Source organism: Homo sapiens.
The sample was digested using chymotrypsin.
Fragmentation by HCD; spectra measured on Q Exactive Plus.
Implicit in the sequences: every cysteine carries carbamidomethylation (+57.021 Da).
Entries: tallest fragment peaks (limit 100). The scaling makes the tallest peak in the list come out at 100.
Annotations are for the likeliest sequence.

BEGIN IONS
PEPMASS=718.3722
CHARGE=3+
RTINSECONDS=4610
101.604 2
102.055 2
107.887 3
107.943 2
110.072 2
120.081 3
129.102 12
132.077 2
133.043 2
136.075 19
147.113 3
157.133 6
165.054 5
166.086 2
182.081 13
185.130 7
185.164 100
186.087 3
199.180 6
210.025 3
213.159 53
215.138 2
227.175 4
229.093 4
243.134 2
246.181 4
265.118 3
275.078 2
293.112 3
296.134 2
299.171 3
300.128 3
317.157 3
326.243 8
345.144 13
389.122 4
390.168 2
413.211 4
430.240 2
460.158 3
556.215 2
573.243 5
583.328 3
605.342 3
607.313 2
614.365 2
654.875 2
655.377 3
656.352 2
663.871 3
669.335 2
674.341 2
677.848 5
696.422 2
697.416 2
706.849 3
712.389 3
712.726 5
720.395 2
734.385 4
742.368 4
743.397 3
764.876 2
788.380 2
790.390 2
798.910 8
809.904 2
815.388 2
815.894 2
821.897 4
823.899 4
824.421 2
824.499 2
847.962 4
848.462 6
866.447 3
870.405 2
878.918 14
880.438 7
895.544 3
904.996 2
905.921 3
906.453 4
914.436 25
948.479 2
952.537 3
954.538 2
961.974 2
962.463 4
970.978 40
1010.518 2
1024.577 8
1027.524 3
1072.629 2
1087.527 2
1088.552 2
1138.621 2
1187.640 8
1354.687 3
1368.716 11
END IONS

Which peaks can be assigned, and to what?
182.081 y1, 345.144 y2, 1368.716 y11, 764.876 y12++, 821.897 y13++, 878.918 y14++, 914.436 y15++, 970.978 y16++, 1027.524 y17++, 213.159 b2, 326.243 b3, 870.405 y14-NH3++, 905.921 y15-NH3++, 961.974 y16-H2O++, 962.463 y16-NH3++, 185.164 a2, 157.133 int LA-CO, 185.130 int LA, 186.087 int AN, 199.180 int IL-CO, 215.138 int EI-CO, 227.175 int IL, 229.093 int NN, 243.134 int EI, 265.118 int EY-CO, 275.078 int NC, 293.112 int EY, 299.171 int LAN, 300.128 int ANN, 389.122 int NNC, 413.211 int LANN, 460.158 int ANNC, 102.055 Imm-E, 133.043 Imm-C(cam), 136.075 Imm-Y

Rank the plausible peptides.
VILANNCPALRKSEIEYY - almost certain, 99%

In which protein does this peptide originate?
Large ribosomal subunit protein eL30 (RPL30, P62888), residues 46 to 63.